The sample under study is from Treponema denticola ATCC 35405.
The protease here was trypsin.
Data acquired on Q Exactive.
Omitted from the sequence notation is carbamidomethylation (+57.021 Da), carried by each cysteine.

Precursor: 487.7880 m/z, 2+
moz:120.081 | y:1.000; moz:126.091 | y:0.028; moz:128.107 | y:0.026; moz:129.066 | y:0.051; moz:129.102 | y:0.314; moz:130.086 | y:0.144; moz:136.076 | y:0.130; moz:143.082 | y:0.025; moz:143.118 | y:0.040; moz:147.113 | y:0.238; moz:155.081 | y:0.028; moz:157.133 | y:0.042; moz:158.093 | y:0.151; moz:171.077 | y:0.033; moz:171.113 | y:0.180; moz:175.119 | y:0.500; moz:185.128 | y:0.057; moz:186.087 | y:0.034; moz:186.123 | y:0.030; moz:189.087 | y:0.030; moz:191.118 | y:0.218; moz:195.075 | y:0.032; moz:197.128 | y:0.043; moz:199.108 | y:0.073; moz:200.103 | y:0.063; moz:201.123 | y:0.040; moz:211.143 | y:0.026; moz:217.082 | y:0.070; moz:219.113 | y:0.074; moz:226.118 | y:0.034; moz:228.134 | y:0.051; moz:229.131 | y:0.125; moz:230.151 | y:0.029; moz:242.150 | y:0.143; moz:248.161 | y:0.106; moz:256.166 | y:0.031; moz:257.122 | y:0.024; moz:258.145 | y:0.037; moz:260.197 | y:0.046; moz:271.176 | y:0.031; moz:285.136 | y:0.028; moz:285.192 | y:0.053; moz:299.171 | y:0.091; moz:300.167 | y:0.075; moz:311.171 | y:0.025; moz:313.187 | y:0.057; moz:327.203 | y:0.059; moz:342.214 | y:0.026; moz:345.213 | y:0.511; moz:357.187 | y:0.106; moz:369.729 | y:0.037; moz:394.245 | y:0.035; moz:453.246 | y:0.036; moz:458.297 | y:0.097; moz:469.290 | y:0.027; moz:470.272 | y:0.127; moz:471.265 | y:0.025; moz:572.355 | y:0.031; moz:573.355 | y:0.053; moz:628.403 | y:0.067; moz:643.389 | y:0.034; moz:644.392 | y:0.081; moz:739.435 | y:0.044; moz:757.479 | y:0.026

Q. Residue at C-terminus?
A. K, lysine.

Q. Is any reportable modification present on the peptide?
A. Nope.

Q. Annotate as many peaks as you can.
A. immonium F 120.081, y1-H2O 129.102, y1-NH3 130.086, internal GI-CO 143.118, y1 147.113, internal QG-CO 158.093, internal GI 171.113, internal QG 186.087, a2 191.118, internal PT 199.108, internal AQ 200.103, internal LP 211.143, b2 219.113, y2-H2O 230.151, y2 248.161, internal QGI 299.171, y3-H2O 327.203, y3 345.213, y7-H2O++ 369.729, y4 458.297, y6 628.403, y7-NH3 739.435

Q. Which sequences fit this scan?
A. FAQGILPTK (very high)

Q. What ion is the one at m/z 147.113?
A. The ion observed at m/z 147.113 is y1. It represents the last residue (K), charge 1+.